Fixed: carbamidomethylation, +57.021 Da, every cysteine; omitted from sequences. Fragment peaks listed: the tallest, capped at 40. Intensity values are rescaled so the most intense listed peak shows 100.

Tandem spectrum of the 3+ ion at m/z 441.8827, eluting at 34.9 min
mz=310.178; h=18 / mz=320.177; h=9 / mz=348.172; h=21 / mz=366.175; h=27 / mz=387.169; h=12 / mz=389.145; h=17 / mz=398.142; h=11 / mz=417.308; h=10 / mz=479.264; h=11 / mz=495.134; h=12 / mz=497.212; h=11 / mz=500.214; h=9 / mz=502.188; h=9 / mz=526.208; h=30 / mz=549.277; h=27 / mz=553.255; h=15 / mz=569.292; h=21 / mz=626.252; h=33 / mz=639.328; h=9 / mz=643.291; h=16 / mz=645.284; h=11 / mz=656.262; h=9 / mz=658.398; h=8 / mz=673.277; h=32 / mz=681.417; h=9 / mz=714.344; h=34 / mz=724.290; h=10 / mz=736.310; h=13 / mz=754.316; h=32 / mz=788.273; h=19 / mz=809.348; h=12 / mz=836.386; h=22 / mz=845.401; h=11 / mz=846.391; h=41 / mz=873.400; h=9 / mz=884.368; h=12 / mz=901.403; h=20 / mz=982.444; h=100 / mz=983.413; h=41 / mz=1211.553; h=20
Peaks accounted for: y7 (982.444), y5 (714.344), internal HMEQ (526.208), y2 (310.178), b4 (479.264), y6 (845.401)
Peptide matches: {"LDIHMEQFYK": "90%"}
PTMs: none | Elemental formula: C61H90N14O17S | Mass error: -5.0 ppm | Share of listed intensity explained: 26% | Backbone bonds with an ion: 4 of 9 | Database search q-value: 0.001 | Protein: Putative N6-adenine-specific DNA methylase (SAMN05444388_105241, A0A1M7BIS7) | Taxon: Flavobacterium johnsoniae | Observed mass: 1322.626 Da | Stretches of unproven order: L1-I3, E6-F8, Y9-K10

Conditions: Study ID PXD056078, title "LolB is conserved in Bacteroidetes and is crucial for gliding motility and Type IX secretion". Sample organism: Flavobacterium johnsoniae. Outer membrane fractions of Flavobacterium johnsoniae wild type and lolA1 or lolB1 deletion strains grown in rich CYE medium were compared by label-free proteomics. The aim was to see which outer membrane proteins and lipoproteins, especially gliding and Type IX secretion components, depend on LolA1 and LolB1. Proteins were cut into peptides with trypsin. Data were collected on timsTOF Pro.